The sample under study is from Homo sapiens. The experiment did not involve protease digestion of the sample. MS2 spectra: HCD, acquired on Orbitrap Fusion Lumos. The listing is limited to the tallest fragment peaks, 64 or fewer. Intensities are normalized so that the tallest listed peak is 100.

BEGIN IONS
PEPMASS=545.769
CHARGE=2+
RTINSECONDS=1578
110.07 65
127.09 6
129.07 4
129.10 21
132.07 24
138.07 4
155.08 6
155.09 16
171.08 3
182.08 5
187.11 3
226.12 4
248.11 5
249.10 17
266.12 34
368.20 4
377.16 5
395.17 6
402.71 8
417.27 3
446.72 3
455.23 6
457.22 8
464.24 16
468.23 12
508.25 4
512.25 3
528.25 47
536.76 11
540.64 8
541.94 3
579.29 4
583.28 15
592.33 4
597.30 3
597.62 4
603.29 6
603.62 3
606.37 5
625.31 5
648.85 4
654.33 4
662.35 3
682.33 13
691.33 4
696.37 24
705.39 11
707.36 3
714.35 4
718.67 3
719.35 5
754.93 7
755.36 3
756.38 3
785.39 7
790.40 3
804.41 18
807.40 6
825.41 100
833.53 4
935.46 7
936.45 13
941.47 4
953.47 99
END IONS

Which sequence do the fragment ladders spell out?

The precursor, m/z 545.769 with charge state 2+, has neutral mass 1089.523 Da.

y series, read from the C-terminus, beginning at water plus a proton (19.018):
y1 182.08: +163.06 = Y
y? 512.25: +330.17 = a gap, not read here
y? 583.28: +71.03 = A
y? 696.37: +113.09 = L/I
y? 825.41: +129.04 = E
y? 953.47: +128.06 = Q
From: last y ion; to: whole peptide (MH+); difference: 137.06 = H

Reading from the N-terminal end, the b series starts at a proton (1.007):
b2 266.12: +265.11 = tentatively H + Q, order unknown
b3 395.17: +129.05 = E
b4 508.25: +113.08 = L/I
b5 579.29: +71.04 = A

That gives HQELA[330.17]Y; these steps do not settle the rest. Each L may be isoleucine.

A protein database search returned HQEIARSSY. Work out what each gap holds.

RSS weighs 330.165, for the gap of 330.17.
Whole peptide: calculated 1089.520 Da, measured 1089.523.

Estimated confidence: very high, 99%
Fragment assignments: y7 = 825.41 | y8 = 953.47 | imm(H) = 110.07 | b2 = 266.12 | y6 = 696.37 | b7-H2O = 804.41 | b2-NH3 = 249.10 | y5 = 583.28 | y8-NH3 = 936.45 | y8-H2O(2+) = 468.23 | parent-H2O(2+) = 536.76 | b7-H2O(2+) = 402.71 | y8-H2O = 935.46 | b8(2+) = 455.23 | b3 = 395.17 | y7-H2O = 807.40 | b2-H2O = 248.11 | y1 = 182.08 | b3-H2O = 377.16 | b4 = 508.25 | b6(2+) = 368.20 | b5 = 579.29 | y4 = 512.25 | b8-NH3(2+) = 446.72
Likely co-fragmented peptide: KVLKQVHPDTGISSK, charge 3, m/z 546.32; its peaks: y6 = 592.33 | y7 = 707.36 | b7 = 833.53 | y9 = 941.47